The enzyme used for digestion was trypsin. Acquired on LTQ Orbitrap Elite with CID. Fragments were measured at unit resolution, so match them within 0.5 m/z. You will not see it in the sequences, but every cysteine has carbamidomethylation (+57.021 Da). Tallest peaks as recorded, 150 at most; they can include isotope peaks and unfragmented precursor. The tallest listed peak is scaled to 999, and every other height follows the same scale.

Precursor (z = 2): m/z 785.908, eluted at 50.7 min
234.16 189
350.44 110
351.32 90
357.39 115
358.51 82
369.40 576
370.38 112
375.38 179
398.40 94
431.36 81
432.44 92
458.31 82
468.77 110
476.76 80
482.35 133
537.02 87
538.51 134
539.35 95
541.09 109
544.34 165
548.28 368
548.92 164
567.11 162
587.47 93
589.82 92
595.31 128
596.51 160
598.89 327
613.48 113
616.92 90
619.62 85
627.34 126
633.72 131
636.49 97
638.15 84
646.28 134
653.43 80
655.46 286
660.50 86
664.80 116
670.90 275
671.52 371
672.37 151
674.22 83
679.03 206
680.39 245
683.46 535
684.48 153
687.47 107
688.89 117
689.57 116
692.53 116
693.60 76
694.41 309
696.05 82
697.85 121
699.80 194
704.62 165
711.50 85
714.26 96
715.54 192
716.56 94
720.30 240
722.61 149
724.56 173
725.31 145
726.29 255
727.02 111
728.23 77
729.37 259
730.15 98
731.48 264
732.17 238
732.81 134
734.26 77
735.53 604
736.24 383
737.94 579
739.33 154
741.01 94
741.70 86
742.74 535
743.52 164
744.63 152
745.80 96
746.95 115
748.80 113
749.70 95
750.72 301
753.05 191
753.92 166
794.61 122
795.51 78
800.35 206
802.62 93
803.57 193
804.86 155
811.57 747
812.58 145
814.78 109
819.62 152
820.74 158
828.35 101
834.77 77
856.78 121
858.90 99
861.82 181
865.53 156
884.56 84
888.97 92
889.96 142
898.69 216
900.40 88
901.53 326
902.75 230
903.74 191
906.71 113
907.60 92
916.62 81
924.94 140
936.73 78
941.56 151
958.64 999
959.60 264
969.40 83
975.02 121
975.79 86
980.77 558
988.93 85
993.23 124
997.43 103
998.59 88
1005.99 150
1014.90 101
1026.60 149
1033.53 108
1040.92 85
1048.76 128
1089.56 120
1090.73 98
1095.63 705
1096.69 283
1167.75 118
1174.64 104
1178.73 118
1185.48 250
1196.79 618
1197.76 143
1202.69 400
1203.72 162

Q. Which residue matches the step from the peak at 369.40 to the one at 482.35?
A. The distance between the peaks is 112.95, which fits the residue mass of leucine or isoleucine (L/I), 113.08.

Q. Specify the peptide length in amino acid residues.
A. The peptide is 13 residues long.

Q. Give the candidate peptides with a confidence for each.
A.
1. NFLTHFQSNLPPR (high, 99%)

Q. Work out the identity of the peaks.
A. {"958.64": "y8", "811.57": "y7", "1095.63": "y9", "1196.79": "y10", "369.40": "y3", "683.46": "y6", "1202.69": "b10", "548.28": "y9++", "598.89": "y10++", "1096.69": "y9 isotope", "959.60": "y8 isotope", "234.16": "a2", "375.38": "b3", "1203.72": "b10 isotope", "596.51": "y5", "684.48": "y6 isotope", "812.58": "y7 isotope", "1197.76": "y10 isotope", "482.35": "y4", "1089.56": "b9", "357.39": "b3-H2O", "613.48": "b5", "370.38": "y3 isotope", "1090.73": "b9 isotope", "458.31": "b4-H2O"}

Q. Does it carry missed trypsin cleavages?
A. Zero missed sites.

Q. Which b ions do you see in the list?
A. b3, b5, b9 and b10.